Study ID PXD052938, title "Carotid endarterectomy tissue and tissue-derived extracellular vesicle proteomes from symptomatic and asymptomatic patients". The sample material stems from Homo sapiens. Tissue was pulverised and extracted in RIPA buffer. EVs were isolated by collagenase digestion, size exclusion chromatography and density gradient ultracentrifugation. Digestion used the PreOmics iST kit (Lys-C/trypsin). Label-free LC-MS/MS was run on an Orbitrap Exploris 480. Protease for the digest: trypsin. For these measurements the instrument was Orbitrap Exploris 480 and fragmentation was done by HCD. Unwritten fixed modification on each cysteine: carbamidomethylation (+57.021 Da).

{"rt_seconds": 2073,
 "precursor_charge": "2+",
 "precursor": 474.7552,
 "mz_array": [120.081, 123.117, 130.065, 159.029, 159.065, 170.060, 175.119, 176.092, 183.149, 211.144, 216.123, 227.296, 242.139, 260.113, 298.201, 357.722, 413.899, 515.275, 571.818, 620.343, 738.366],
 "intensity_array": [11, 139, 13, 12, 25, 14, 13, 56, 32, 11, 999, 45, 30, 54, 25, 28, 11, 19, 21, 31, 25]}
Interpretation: unknown